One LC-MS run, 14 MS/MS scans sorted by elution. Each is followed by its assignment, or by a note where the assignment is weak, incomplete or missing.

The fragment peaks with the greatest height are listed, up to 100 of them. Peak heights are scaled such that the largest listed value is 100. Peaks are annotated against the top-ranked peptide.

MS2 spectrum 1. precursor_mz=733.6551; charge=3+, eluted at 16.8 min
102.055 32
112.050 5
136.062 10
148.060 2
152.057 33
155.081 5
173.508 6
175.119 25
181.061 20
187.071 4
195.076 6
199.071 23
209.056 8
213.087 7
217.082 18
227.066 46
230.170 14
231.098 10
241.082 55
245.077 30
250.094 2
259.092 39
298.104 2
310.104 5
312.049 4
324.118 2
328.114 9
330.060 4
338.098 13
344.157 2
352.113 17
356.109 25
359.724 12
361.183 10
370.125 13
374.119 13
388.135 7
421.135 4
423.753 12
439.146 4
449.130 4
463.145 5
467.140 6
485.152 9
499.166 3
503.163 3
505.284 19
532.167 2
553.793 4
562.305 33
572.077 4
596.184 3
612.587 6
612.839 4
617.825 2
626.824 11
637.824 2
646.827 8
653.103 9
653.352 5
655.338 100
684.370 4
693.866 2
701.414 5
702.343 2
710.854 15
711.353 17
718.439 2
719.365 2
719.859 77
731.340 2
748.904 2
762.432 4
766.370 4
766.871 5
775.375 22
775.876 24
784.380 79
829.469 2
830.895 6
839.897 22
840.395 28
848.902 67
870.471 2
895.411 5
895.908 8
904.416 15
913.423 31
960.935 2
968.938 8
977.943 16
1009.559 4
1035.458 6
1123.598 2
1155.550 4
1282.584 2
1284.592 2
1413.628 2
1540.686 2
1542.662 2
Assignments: y9^2 = 655.34, y11^2 = 784.38, y10^2 = 719.86, y12^2 = 848.90, int. EE-H2O = 241.08, b2-H2O = 227.07, int. EE = 259.09, y7^2 = 562.31, a1 = 102.06, y13^2 = 913.42, b2 = 245.08, y12-NH3^2 = 840.40, b3-H2O = 356.11, y1 = 175.12, y11-H2O^2 M+1 = 775.88, y12-H2O^2 = 839.90, y11-H2O^2 = 775.38, y6^2 = 505.28, a2 = 217.08, y10-NH3^2 = 711.35, y14^2 = 977.94, y10-H2O^2 = 710.85, y13-H2O^2 = 904.42, cleaved tag = 230.17, b3 = 374.12, int. EEE-H2O = 370.13, y5^2 = 423.75, y4^2 = 359.72, y8^2 = 626.82, y3 = 361.18, int. EE-CO = 231.10, b4-H2O = 485.15, y9-NH3^2 = 646.83, y14-H2O^2 = 968.94, int. EEE = 388.14, y15^2 = 1035.46, y4-NH3 = 701.41, y6 = 1009.56, y7-NH3^2 = 553.79, int. EG = 187.07, b4 = 503.16, y4 = 718.44, y3-NH3 = 344.16, y8-H2O^2 = 617.83, y7 = 1123.60, y5-NH3 = 829.47
Possible identities:
1. EDEEEEEGENYQK(+229.16)GER - very high, 99%
Mods: a TMT 6/10/11-plex tag on K13; Precursor error: -0.7 ppm; Share of listed intensity explained: 76%; Protein's organism: Homo sapiens; Precursor neutral mass: 2197.943 Da

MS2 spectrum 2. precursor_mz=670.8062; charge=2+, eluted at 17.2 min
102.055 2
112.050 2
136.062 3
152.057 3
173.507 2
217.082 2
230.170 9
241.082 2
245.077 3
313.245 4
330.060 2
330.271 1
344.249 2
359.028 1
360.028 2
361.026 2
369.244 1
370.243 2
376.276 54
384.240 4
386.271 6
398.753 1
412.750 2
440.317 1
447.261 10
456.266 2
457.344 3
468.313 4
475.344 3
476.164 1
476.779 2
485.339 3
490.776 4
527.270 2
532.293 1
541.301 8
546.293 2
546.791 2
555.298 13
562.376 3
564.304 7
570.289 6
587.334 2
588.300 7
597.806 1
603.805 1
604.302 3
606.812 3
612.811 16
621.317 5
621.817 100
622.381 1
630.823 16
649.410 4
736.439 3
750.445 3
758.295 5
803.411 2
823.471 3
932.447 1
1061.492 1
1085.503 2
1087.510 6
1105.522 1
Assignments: p-H3PO4^2 = 621.82, b9-H3PO4^2 = 555.30, b7-H2O^2 = 447.26, cleaved tag = 230.17, b1 = 386.27, y8-H3PO4 = 758.30, b5^2 = 384.24, b8-H3PO4^2 = 490.78, b2-NH3 = 468.31, a2 = 457.34, b2 = 485.34, b5-NH3 = 750.45, y2-H2O = 245.08, b6^2 = 412.75, imm. E = 102.06, b7^2 = 456.27, b8-NH3 = 1061.49, y5-H3PO4 = 476.16, b4-NH3 = 622.38
Possible identities:
1. (+229.16)-RVPGQGSS(+79.97)ED - low, 55%
2. (+229.16)-RVPGQGS(+79.97)SED - low, 45%
Protein's organism: Homo sapiens; Precursor neutral mass: 1339.598 Da

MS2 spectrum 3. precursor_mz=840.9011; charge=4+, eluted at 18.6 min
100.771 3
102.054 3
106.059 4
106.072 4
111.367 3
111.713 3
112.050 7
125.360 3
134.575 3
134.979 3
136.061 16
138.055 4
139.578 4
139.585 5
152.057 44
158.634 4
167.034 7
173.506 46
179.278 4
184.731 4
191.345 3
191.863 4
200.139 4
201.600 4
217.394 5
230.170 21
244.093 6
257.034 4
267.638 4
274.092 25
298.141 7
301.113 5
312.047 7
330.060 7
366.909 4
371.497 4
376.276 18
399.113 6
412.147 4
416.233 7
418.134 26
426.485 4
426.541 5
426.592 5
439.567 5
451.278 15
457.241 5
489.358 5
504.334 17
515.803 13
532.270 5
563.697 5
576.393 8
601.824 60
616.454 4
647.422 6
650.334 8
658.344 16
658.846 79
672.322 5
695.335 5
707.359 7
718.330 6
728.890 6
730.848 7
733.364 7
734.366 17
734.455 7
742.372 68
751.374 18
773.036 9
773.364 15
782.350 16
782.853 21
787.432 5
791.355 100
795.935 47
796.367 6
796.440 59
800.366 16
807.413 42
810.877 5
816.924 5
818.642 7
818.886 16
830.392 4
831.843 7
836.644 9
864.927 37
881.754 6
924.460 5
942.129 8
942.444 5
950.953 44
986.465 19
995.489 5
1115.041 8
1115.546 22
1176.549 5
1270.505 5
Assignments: y11^2 = 742.37, cleaved tag = 230.17, b12^2 = 773.36, y11-H2O^2 = 733.36, imm. E = 102.05
Possible identities:
1. (+229.16)-LETRAGEEDEGEEDSDSDYEISAK(+229.16)AR selected as M+1 - low, 40%
Precursor neutral mass: 3359.575 Da (M+1 peak)

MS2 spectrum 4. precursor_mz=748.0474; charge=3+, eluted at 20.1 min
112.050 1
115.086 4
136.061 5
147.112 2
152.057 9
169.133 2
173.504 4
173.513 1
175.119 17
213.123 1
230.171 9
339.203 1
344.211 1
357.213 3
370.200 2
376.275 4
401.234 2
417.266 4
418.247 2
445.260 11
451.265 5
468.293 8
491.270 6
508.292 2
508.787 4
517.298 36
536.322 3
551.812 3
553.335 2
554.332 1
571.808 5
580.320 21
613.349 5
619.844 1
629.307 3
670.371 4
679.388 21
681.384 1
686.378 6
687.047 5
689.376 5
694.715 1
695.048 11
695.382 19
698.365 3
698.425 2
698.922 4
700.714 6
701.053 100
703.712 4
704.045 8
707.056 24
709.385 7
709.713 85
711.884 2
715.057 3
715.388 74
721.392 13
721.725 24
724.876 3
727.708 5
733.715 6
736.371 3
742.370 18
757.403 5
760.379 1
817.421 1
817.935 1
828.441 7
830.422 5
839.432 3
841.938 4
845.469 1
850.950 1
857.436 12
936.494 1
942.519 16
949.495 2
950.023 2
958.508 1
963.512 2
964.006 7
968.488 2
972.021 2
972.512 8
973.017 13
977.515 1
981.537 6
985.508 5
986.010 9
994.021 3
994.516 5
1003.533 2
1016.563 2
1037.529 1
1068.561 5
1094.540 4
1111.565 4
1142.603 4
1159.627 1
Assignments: p-H3PO4^3 M+1 = 715.39, y9^2 = 517.30, y11-H3PO4^2 = 580.32, y6 = 679.39, y1 = 175.12, b3 = 445.26, cleaved tag = 230.17, y4 = 468.29, b8 = 828.44, b7 = 757.40, y4-NH3 = 451.27, b5 = 613.35, b6 = 670.37, y9-NH3^2 = 508.79, a3 = 417.27, y11^2 = 629.31, p-H3PO4^3 = 715.06, y10-H3PO4^2 = 551.81, y7^2 = 418.25, y9-H2O^2 = 508.29, y9-NH3 = 1016.56, y11-H3PO4 = 1159.63, b2 = 344.21
Possible identities:
1. (+229.16)-GGTPAGSARGS(+79.97)PTRPNPPVR selected as M+1 - high, 90%
Mods: a TMT 6/10/11-plex tag on the N-terminus and phosphorylation on S11; Share of listed intensity explained: 31%; Protein's organism: Homo sapiens; Precursor neutral mass: 2241.120 Da (M+1 peak)

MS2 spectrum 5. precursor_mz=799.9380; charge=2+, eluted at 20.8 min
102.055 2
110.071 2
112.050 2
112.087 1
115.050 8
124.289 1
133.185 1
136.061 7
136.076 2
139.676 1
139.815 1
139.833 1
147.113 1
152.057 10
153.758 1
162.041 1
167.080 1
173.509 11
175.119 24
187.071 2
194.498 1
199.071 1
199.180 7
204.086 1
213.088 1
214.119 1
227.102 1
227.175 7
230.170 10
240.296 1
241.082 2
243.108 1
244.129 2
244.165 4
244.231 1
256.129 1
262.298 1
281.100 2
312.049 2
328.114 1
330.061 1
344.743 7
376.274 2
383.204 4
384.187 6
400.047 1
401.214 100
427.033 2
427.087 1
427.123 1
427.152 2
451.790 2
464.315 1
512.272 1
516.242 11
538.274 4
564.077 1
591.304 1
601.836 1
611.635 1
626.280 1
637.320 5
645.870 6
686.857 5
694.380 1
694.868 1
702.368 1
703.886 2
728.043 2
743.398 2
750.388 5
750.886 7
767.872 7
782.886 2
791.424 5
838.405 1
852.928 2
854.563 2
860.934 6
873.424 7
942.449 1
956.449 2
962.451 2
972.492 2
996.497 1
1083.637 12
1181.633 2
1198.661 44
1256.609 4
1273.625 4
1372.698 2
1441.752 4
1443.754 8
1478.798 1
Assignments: y3 = 401.21, b9 = 1198.66, y1 = 175.12, b8 = 1083.64, y4 = 516.24, cleaved tag = 230.17, b2 = 227.18, a2 = 199.18, y3-NH3 = 384.19, y10^2 = 686.86, p-NH3^2 = 791.42, y9^2 = 637.32, y9 = 1273.63, y3-H2O = 383.20, y9-NH3 = 1256.61, b9-NH3 = 1181.63, y11^2 = 743.40, imm. E = 102.06, y10 = 1372.70, b6 = 854.56, imm. R-NH3 = 112.09, int. PE = 227.10, int. DP = 213.09, int. DDP = 328.11
Possible identities:
1. ILVGNK(+229.16)NDDPER - very high, 99%
Mods: a TMT 6/10/11-plex tag on K6; Precursor error: -0.8 ppm; Share of listed intensity explained: 60%; Protein's organism: Homo sapiens; Precursor neutral mass: 1597.861 Da

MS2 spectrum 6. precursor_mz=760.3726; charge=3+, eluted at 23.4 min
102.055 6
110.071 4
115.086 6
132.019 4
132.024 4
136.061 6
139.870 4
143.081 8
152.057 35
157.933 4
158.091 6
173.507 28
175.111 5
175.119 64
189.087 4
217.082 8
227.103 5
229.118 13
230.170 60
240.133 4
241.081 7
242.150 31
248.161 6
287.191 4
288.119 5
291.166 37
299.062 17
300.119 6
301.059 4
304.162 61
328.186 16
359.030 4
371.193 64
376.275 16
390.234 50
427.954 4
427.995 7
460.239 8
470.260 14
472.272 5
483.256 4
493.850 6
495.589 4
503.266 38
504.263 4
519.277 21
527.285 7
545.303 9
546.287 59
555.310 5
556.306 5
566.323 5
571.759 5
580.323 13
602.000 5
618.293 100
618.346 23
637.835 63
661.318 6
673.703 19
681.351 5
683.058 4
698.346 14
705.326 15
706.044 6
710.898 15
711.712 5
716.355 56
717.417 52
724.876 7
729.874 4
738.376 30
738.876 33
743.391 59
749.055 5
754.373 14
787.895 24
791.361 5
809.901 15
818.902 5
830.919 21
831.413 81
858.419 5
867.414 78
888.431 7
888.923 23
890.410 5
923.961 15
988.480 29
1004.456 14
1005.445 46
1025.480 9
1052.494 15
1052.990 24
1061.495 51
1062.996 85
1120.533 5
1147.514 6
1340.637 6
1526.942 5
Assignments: b4 = 618.29, y12^2 = 831.41, b12^2 = 867.41, y1 = 175.12, b8^2 = 637.84, y2 = 304.16, cleaved tag = 230.17, y4 = 546.29, y8 = 1005.45, b3 = 503.27, b14^2 = 988.48, b15^2 = 1052.99, y11^2 = 787.90, y13^2 = 888.92, b13^2 = 923.96, b5 = 705.33, b11^2 = 809.90, p-H2O^3 = 754.37, b7^2 = 580.32, int. DL = 229.12, int. TD = 217.08, y5 = 661.32, imm. E = 102.06, int. DSP = 300.12, y1-NH3 = 158.09, b12-H2O^2 = 858.42, b9^2 = 681.35, int. TD-CO = 189.09, b1 = 287.19
Possible identities:
1. (+229.16)-GTDDSPK(+229.16)DSQEDLQ(+0.98)ER - very high, 99%
Mods: a TMT 6/10/11-plex tag on the N-terminus, a TMT 6/10/11-plex tag on K7 and deamidation on Q14; Precursor error: -0.3 ppm; Share of listed intensity explained: 45%; Precursor neutral mass: 2278.096 Da

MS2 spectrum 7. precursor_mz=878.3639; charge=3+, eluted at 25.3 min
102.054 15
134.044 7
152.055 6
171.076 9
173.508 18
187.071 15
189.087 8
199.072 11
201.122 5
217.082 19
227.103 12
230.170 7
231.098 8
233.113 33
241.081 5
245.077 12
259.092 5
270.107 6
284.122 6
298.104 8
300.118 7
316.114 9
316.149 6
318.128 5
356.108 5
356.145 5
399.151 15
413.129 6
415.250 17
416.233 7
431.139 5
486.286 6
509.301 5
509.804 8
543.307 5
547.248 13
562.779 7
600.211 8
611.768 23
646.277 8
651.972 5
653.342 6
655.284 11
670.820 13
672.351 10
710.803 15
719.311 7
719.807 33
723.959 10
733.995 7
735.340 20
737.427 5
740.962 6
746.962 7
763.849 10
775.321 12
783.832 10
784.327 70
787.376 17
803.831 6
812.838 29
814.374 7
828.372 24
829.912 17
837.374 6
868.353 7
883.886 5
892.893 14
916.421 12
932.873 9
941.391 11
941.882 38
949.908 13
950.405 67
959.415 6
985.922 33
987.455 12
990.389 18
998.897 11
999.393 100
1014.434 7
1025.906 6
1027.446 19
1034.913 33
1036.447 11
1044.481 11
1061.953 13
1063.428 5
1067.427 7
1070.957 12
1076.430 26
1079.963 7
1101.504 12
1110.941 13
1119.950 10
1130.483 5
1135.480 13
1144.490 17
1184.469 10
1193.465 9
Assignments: b3 = 415.25, b7 = 787.38, y1-H2O = 102.05, b8 = 916.42, b11 = 1101.50, b9 = 987.46, b10 = 1044.48, b6 = 672.35, y2-H2O = 231.10, cleaved tag = 230.17, b4 = 486.29, b5 = 543.31
Possible identities:
1. (+229.16)-GGAAGEDEAGGPEGDPEEEDSQAET - high, 90%
Mods: a TMT 6/10/11-plex tag on the N-terminus; Precursor error: -1.4 ppm; Share of listed intensity explained: 10%; Protein's organism: Homo sapiens; Precursor neutral mass: 2632.070 Da

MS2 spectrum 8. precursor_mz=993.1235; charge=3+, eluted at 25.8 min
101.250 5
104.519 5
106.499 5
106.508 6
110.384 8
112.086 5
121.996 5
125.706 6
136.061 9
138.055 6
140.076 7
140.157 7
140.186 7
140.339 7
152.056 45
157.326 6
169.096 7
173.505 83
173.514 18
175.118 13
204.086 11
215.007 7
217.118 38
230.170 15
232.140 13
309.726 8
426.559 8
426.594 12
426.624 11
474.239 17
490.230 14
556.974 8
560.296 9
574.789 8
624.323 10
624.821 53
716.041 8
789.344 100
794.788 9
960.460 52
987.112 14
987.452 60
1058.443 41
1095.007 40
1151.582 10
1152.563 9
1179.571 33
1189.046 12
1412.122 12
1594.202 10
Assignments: b5 = 789.34, p-NH3^3 = 987.45, y9^2 = 624.82, y15^2 = 960.46, b8 = 1058.44, y18^2 = 1095.01, b2 = 474.24, cleaved tag = 230.17, p-H2O^3 = 987.11, y1 = 175.12, y2 = 232.14, y8^2 = 560.30, imm. R-NH3 = 112.09
Possible identities:
1. (+229.16)-EDEGEPGDEGQLEDEGSQEK(+229.16)Q(+0.98)GR - low, 55%
2. (+229.16)-EDEGEPGDEGQLEDEGSQ(+0.98)EK(+229.16)QGR - very low, 30%
3. (+229.16)-EDEGEPGDEGQ(+0.98)LEDEGSQEK(+229.16)QGR - very low, 5%
Protein's organism: Homo sapiens; Precursor neutral mass: 2976.349 Da

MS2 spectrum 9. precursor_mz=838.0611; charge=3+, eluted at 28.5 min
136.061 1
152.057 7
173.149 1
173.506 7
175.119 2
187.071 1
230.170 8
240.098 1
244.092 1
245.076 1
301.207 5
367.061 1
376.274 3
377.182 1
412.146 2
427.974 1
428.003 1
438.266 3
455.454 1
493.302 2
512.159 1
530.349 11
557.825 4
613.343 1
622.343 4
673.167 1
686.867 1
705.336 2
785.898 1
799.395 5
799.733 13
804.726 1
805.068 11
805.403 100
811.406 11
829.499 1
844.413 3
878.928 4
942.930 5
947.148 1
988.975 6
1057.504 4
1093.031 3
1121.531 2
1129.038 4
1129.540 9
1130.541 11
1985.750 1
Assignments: p-H3PO4^3 = 805.40, y3 = 530.35, cleaved tag = 230.17, y16-H3PO4^2 = 988.98, b1 = 301.21, b15-H3PO4^2 = 942.93, y14-H3PO4^2 = 878.93, y17-H3PO4^2 = 1057.50, y8^2 = 557.83, y9^2 = 622.34, y1 = 376.27, b6 = 844.41, b2 = 438.27, y7^2 = 493.30, y12-H3PO4^2 = 785.90, int. GE = 187.07, y10^2 = 686.87, y6 = 829.50, y9-H2O^2 = 613.34
Possible identities:
1. (+229.16)-AHGYGEES(+79.97)EEERGLEPGK(+229.16) - very high, 99%
Mods: a TMT 6/10/11-plex tag on the N-terminus, phosphorylation on S8 and a TMT 6/10/11-plex tag on K18; Precursor error: -2.8 ppm; Share of listed intensity explained: 61%; Protein's organism: Homo sapiens; Precursor neutral mass: 2511.161 Da

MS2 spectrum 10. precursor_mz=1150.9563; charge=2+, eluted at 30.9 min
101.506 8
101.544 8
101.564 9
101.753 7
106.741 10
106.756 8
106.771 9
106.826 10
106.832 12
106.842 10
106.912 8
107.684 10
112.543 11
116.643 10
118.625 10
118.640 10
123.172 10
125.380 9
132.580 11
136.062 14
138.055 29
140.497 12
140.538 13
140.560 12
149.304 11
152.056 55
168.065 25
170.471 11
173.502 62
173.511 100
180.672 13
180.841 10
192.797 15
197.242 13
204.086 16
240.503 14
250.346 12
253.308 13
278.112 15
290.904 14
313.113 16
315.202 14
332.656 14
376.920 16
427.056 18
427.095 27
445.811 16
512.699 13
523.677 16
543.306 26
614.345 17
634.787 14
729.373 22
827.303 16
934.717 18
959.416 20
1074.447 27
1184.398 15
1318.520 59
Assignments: b10 = 1318.52, b8 = 1074.45, b3 = 543.31, b5 = 729.37, b7 = 959.42, b4 = 614.35
Possible identities:
1. (+229.16)-NQAADDDDEDLNDTNYDE - moderate, 75%
Precursor neutral mass: 2299.898 Da

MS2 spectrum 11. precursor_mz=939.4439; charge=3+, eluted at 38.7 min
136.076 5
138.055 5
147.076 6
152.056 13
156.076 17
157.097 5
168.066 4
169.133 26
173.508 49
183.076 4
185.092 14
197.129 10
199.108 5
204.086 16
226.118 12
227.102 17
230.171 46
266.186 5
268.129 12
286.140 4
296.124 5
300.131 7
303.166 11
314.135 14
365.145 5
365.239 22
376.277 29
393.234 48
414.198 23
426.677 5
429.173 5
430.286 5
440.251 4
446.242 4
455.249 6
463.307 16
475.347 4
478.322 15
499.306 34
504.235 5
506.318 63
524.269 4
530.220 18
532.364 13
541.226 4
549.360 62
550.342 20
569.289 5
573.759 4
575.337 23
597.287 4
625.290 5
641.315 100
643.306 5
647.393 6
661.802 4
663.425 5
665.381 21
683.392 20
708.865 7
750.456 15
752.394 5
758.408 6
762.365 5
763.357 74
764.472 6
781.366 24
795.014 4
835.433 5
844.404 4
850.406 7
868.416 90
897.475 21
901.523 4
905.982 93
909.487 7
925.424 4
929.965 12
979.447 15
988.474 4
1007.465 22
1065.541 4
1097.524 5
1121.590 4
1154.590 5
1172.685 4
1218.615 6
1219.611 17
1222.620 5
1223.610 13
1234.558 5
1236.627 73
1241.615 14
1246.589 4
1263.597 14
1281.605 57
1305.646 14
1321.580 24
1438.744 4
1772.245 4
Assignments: y8 = 868.42, b5-H2O = 763.36, y12 = 1281.61, cleaved tag = 230.17, b3-H3PO4 = 499.31, b11-H2O = 1321.58, b5 = 781.37, int. PSTQ = 414.20, b7 = 1007.47, b5-H3PO4 = 683.39, y5 = 530.22, y1 = 156.08, y9-NH3 = 979.45, int. SPE = 314.14, b11-H3PO4 = 1241.62, y12-H2O = 1263.60, int. PST-H2O = 268.13, y3 = 300.13, b7-H3PO4 = 909.49, y8-H2O = 850.41, b10-H2O = 1234.56, b2 = 430.29, y4 = 429.17, a3 = 569.29, int. SPE-H2O = 296.12, b10-H3PO4 = 1154.59, y10 = 1097.52, y6 = 643.31, y6-H2O = 625.29, b3 = 597.29, int. PST = 286.14, int. PQLT = 440.25
Possible identities:
1. (+229.16)-SLS(+79.97)PSPESSASPVPSTQPQLTEGSH - very high, 99%
Mods: a TMT 6/10/11-plex tag on the N-terminus and phosphorylation on S3; Precursor error: -0.6 ppm; Share of listed intensity explained: 36%; Protein's organism: Homo sapiens; Precursor neutral mass: 2815.310 Da

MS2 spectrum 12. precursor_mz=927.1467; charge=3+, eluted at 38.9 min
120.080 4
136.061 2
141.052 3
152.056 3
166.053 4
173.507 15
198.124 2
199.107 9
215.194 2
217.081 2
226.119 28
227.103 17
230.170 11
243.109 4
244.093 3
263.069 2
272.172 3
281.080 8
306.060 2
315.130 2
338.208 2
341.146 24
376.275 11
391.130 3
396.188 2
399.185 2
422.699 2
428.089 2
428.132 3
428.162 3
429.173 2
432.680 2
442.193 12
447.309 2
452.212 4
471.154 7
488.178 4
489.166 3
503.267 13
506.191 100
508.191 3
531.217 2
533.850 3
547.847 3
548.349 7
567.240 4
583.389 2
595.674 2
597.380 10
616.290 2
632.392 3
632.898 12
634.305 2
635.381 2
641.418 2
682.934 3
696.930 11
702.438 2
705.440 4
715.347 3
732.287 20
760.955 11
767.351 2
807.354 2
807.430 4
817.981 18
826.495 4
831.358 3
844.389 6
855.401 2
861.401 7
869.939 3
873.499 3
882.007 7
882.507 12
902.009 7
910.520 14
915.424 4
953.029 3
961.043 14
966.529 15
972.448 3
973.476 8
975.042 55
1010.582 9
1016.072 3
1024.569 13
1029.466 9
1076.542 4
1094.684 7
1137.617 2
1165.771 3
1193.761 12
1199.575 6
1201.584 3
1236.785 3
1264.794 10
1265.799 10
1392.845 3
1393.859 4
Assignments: y4 = 506.19, b16^2 = 975.04, int. PQ = 226.12, int. PQD = 341.15, y6 = 732.29, b13^2 = 817.98, int. PE = 227.10, b16-NH3^2 = 966.53, b15^2 = 910.52, b17^2 = 1024.57, y4-CH4SO = 442.19, b14^2 M+1 = 882.51, b10^2 = 632.90, b9 = 1193.76, b12^2 = 760.96, b11^2 = 696.93, cleaved tag = 230.17, b10 M+1 = 1265.80, b9^2 = 597.38, b10 = 1264.79, int. PE-CO = 199.11, y2 = 281.08, b14^2 = 882.01, b8 = 1094.68, b15-NH3^2 = 902.01, int. PEPQD = 567.24, int. QN = 243.11, b11 M+1 = 1393.86, y1 = 166.05, int. PEPQ = 452.21, y4-H2O = 488.18, b11 = 1392.85, b8^2 = 547.85, y3-H2O = 391.13, b14-NH3^2 = 873.50, y7 = 831.36, y4-NH3 = 489.17, b17-NH3^2 = 1016.07, int. QD = 244.09, y2-CH4SO = 217.08, b19^2 = 1137.62, int. PQ-CO = 198.12, y7-CH4SO = 767.35, int. QGE = 315.13, y2-H2O = 263.07, int. NQGE = 429.17
Possible identities:
1. (+229.16)-VLRPQVTAVAQQNQGEVPEPQDM(+15.99) - very high, 99%
Mods: a TMT 6/10/11-plex tag on the N-terminus and oxidation on M23; Precursor error: +0.3 ppm; Share of listed intensity explained: 70%; Protein's organism: Homo sapiens; Precursor neutral mass: 2778.418 Da

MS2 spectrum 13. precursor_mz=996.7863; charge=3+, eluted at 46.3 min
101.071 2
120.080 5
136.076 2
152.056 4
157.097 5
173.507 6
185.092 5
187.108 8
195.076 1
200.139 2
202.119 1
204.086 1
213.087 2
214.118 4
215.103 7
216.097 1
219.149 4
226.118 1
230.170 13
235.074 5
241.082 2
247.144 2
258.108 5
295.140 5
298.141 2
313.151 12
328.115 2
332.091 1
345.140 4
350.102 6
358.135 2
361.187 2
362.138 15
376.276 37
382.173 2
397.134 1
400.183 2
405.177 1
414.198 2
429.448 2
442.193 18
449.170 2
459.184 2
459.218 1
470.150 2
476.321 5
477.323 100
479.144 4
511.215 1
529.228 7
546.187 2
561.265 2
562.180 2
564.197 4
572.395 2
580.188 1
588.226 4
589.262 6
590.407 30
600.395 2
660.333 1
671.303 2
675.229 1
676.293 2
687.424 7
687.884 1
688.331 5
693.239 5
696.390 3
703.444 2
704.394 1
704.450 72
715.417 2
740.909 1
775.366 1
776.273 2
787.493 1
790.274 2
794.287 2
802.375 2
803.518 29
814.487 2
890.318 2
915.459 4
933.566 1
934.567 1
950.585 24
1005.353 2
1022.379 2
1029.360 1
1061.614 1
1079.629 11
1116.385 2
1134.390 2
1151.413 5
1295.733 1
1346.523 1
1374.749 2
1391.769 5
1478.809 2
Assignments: y2 = 477.32, y4 = 704.45, y1 = 376.28, y3 = 590.41, y5 = 803.52, y6 = 950.59, int. PSQE = 442.19, b3 = 362.14, cleaved tag = 230.17, int. PSQ = 313.15, y7 = 1079.63, a2 = 187.11, y4-NH3 = 687.42, b2 = 215.10, int. PSQEF = 589.26, int. M(+15.99)SD = 350.10, int. PSQEFV = 688.33, int. SP = 185.09, b6 = 693.24, imm. F = 120.08, int. M(+15.99)S = 235.07, y10 = 1391.77, int. QE = 258.11, int. PSQ-H2O = 295.14, int. SP-CO = 157.10, b10 = 1151.41, int. ETN = 345.14, b5 = 564.20, int. FV-CO = 219.15, int. M(+15.99)SDE = 479.14, int. VN = 214.12, y10^2 = 696.39, b7-H2O = 776.27, int. FVN = 361.19, b10-NH3 = 1134.39, b4 = 449.17, int. NNE = 358.14, imm. Q = 101.07, b5-H2O = 546.19, b7 = 794.29, int. SPSQ = 400.18, b3-CH4SO = 298.14, b8-H2O = 890.32, y11 = 1478.81, b9-NH3 = 1005.35, int. ETNN = 459.18, y3-H2O = 572.40, int. FV = 247.14, y10-NH3 = 1374.75, b9 = 1022.38, int. QEF = 405.18, b6-H2O = 675.23, y7-H2O = 1061.61, y6-NH3 M+1 = 934.57, int. TN = 216.10, int. M(+15.99)SD-H2O = 332.09, y6-NH3 = 933.57
Possible identities:
1. DVM(+15.99)SDETNNEETESPSQEFVNITK(+229.16) - very high, 99%
Mods: oxidation on M3 and a TMT 6/10/11-plex tag on K24; Precursor error: -0.7 ppm; Share of listed intensity explained: 85%; Protein's organism: Homo sapiens; Precursor neutral mass: 2987.337 Da

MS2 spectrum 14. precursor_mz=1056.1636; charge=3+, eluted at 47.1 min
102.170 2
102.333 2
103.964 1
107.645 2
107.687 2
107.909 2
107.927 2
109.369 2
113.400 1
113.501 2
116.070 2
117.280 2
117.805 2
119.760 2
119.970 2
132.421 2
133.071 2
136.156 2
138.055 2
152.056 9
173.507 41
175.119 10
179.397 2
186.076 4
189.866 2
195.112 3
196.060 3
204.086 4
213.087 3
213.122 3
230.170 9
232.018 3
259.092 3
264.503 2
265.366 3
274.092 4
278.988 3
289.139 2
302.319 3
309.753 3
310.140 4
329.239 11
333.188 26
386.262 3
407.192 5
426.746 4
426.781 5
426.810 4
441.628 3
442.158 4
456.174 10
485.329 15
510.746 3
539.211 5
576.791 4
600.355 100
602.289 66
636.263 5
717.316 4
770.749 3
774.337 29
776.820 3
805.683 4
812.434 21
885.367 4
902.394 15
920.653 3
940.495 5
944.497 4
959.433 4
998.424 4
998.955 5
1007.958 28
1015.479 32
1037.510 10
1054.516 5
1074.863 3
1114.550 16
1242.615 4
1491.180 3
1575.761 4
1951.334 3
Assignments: b4 = 600.36, y6 = 602.29, y10 = 1015.48, y8 = 774.34, y19^2 = 1007.96, y3 = 333.19, b6 = 812.43, y11 = 1114.55, y9 = 902.39, b3 = 485.33, b1 = 329.24, y1 = 175.12, b8-H2O = 1037.51, int. DPDQ = 456.17, cleaved tag = 230.17, int. PPPNN(+0.98)D = 636.26, y19-H2O^2 = 998.96, int. DPPP = 407.19, int. PPNN(+0.98)D = 539.21, b7 = 940.50, int. DPP = 310.14, y18^2 = 959.43, int. PNN(+0.98)D = 442.16, y9-NH3 = 885.37, y7 = 717.32, y12 = 1242.62, b13 = 1575.76, b2 = 386.26, int. PP = 195.11, int. DP = 213.09
Possible identities:
1. (+229.16)-VGVDPDQDPPPNN(+0.98)DSFQVLQGDGPDSAR - low, 55%
2. (+229.16)-VGVDPDQDPPPN(+0.98)NDSFQVLQGDGPDSAR - low, 40%
Protein's organism: Homo sapiens; Precursor neutral mass: 3165.469 Da

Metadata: Species: Homo sapiens. Experimental condition: material: pituitary tumour tissue; clinical group: non-functioning pituitary tumour; extract: TiO2 phosphopeptide enrichment; tmt channels: non-invasive/non-recurrent (126), invasive (127, 129), recurrent (130); fraction: bRPLC fraction 6. The proteins were cleaved with trypsin. Fragmentation by HCD; spectra measured on LTQ Orbitrap.